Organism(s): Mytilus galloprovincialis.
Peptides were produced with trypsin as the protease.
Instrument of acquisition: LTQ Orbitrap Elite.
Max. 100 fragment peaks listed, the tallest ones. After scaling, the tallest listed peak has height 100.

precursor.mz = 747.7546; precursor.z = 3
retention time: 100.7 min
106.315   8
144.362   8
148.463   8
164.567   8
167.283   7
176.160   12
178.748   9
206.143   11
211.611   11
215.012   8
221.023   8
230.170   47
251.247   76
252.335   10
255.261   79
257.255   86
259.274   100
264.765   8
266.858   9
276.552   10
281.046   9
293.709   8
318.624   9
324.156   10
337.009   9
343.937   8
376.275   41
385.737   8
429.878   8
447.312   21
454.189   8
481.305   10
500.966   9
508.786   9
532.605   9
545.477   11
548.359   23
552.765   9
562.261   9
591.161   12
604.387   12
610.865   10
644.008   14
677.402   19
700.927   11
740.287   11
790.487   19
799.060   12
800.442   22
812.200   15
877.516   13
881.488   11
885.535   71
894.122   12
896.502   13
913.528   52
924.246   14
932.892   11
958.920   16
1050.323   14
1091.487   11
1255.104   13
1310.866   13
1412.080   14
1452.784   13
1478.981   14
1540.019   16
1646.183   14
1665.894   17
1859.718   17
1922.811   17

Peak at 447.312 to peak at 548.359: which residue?
The separation is 101.047, consistent with threonine (T) at residue mass 101.048.

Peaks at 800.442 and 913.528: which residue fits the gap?
Measured gap 113.086 versus residue mass 113.084: a match to leucine or isoleucine (L/I).

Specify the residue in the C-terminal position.
Lysine [K].

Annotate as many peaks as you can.
230.17  whole tag
376.28  y1
447.31  y2
548.36  y3
677.40  y4
790.49  y5
800.44  b5
877.52  y6
885.54  a6
896.50  b6-NH3
913.53  b6

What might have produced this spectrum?
(tmt)-EREVGIPPEQSLETAK(tmt) (firm)